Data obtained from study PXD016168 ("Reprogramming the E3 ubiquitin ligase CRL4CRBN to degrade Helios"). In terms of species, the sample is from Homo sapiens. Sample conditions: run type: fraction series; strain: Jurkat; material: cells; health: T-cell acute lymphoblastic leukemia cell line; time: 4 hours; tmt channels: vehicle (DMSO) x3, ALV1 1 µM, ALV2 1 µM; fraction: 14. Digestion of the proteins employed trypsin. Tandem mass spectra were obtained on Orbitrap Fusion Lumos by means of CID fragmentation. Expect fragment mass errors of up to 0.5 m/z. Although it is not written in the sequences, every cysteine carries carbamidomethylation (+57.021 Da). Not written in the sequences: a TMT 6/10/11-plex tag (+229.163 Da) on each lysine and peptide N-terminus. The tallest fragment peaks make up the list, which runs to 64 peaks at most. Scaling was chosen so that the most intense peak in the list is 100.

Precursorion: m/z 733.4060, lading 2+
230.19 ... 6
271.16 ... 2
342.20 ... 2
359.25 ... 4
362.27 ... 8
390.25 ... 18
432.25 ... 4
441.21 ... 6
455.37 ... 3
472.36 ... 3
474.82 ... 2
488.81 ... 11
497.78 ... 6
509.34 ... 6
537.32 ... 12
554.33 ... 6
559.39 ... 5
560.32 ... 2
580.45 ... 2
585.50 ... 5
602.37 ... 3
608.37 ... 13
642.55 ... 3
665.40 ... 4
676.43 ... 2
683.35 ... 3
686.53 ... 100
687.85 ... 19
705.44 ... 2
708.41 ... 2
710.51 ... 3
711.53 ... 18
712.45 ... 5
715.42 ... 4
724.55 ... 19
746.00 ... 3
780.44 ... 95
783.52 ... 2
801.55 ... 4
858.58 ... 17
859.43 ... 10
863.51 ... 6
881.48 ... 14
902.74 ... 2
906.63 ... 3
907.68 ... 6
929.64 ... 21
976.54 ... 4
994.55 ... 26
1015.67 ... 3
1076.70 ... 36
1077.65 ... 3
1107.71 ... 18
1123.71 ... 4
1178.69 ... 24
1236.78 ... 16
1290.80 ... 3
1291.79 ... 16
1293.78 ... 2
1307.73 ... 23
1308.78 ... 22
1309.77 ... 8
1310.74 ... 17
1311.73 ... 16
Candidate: CFAGDTLLAIR
Match confidence: 99%
Modifications: only the fixed ones
Precursor error: +0.9 ppm
Share of listed intensity explained: 67%
Backbone bonds with an ion: 10 of 10
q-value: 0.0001
Observed mass: 1464.797 Da
Labelled peaks: y6 (686.53), b5 (780.44), y10 (1076.70), b7 (994.55), b9 (1178.69), y9 (929.64), prec-H2O^2 (724.55), b1 (390.25), b8 (1107.71), y8 (858.58), b10 (1291.79), b6 (881.48), b3 (608.37), b2 (537.32), y8 13C (859.43), a1 (362.27), b6-H2O (863.51), a2 (509.34), y5 (585.50), y7 (801.55), b4 (665.40), y3 (359.25), b7-H2O (976.54), y4 (472.36), y10 13C (1077.65), y4-NH3 (455.37), a3 (580.45), y3-NH3 (342.20), y2-NH3 (271.16), y7-H2O (783.52)